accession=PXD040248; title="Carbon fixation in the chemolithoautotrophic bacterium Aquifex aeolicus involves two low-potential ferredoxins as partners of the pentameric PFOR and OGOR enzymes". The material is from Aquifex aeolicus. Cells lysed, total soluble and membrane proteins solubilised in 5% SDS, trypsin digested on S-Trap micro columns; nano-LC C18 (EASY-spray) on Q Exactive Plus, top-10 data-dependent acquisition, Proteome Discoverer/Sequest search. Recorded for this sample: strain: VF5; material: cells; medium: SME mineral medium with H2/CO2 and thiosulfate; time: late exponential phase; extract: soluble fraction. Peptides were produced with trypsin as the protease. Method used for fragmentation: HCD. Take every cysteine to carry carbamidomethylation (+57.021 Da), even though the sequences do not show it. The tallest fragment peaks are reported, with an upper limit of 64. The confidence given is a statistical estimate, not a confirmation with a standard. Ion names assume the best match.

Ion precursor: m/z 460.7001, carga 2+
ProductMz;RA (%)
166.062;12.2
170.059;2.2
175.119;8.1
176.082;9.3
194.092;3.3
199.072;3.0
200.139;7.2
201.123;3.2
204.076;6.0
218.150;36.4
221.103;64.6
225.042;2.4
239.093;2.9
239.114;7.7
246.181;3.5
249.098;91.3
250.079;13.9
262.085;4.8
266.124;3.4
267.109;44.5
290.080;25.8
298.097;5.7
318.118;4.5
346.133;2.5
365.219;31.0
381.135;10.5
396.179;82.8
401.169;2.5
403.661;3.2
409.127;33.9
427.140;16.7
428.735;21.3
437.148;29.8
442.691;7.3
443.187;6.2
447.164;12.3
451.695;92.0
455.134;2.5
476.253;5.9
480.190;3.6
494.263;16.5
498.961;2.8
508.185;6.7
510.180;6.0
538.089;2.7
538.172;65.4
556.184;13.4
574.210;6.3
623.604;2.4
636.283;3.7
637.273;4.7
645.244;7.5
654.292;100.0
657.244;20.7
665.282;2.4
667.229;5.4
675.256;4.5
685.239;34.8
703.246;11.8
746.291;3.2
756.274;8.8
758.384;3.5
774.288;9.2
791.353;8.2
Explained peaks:
200.139  y2-H2O+
201.123  y2-NH3+
218.150  y2+
239.114  a2+
249.098  b2-H2O+
262.085  int(CE-CO)
267.109  b2+
290.080  int(CE)
298.097  int(HC)
365.219  y3+
396.179  y6++
409.127  b3-H2O+
427.140  b3+
437.148  int(CEF)
451.695  precursor-H2O++
476.253  y4-H2O+
494.263  y4+
508.185  int(CEFA)
538.172  b4-H2O+
556.184  b4+
574.210  int(HCEF)
636.283  y5-H2O+
654.292  y5+
675.256  a5+
685.239  b5-H2O+
703.246  b5+
746.291  a6+
756.274  b6-H2O+
774.288  b6+
791.353  y6+
Sequences that fit: {"EHCEFAK": "99%"}
Modified residues: only the fixed ones
Molecular formula: C39H57N11O13S
Theoretical neutral mass: 919.3858 Da
Mass error: -0.2 ppm
Intensity explained: 75%
Cleavages seen: 6 of 6
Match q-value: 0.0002
Order not fixed by the main ion series: none